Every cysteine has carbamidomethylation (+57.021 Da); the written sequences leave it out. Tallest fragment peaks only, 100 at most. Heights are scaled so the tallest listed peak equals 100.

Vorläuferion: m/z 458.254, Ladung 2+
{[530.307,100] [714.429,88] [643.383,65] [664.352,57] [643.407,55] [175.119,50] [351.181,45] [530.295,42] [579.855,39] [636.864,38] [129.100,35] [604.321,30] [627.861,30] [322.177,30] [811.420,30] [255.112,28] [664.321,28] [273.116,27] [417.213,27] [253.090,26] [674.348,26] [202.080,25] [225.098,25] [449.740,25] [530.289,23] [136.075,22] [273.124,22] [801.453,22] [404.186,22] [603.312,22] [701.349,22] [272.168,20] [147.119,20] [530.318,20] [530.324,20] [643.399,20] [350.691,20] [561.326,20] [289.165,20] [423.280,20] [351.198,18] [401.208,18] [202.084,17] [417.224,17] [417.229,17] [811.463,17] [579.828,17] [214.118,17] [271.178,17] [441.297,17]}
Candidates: {"NSAILQNR": "99%"}
Modifications: none
Intensity explained: 31%
Bond coverage: 7 of 7
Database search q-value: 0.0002
Residues the ladder does not order: none
Fragment assignments:
  175.119 y1
  202.084 b2
  255.112 b3-H2O
  273.116 b3
  289.165 y2
  417.224 y3
  449.740 parent-NH3²⁺
  530.307 y4
  643.383 y5
  714.429 y6
  801.453 y7

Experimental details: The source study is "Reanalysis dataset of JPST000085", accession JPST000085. Organism of origin: Homo sapiens. Deep single-shot proteome profiling of a human induced pluripotent stem cell line using a two-meter monolithic silica C18 capillary column without prefractionation. There are no experimental groups; runs appear to be repeated analyses of three samples. iPSC (585A1) protein digest analysed without prefractionation on a 2-m monolithic silica C18 capillary column, TripleTOF 5600; searched with ProteinPilot, X!Tandem and Comet against UniProt/Swiss-Prot human, 1% FDR. Sample conditions: strain: 585A1 induced pluripotent stem cell line; material: cells. Protein digestion was performed with trypsin. Data were collected on TripleTOF 5600.